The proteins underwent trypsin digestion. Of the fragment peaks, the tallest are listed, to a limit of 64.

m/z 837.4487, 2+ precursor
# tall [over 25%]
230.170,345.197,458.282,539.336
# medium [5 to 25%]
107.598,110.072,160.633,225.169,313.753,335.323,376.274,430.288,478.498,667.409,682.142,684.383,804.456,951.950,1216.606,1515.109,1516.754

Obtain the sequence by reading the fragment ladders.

Neutral mass 1672.883 Da (precursor m/z 837.4487, 2+).

y ladder as read from the C-terminus, with water plus a proton (19.018) as the base:
y1 376.274: +357.256 = K(+229.16)
y2 539.336: +163.062 = Y
y3 667.409: +128.073 = Q
y4 804.456: +137.047 = H
y 1216.606: +412.150 = unidentified residues
Step from the final y ion to the whole peptide (MH+): 457.28 = a gap that fits D + L/I, or E + V, after taking off the terminal +229.16 (order open)

b series, read from the N-terminus, starting from a proton (1.007):
b1 345.197: +344.190 = D with the terminal +229.16
b2 458.282: +113.085 = L/I
b4 684.383: +226.101 = a gap that fits E + P (order open)

Between the cleavages of b 684.383 and y 804.456, by the precursor mass: 186.06 = a gap that fits A + D, or E + G (order open)

From these steps alone: (+229.16)-DL[226.101][186.06]HQYK(+229.16). Each L may be isoleucine.

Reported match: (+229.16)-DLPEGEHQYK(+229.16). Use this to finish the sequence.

PE weighs 226.095, for the gap of 226.101.
GE weighs 186.064, for the gap of 186.06.
The whole peptide comes to 1672.883 Da, against 1672.883 measured.

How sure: 99%
Assignments: 110.072 (immonium H) | 230.170 (whole tag) | 345.197 (b1) | 376.274 (y1) | 430.288 (a2) | 458.282 (b2) | 539.336 (y2) | 667.409 (y3) | 684.383 (b4) | 804.456 (y4) | 1216.606 (y8)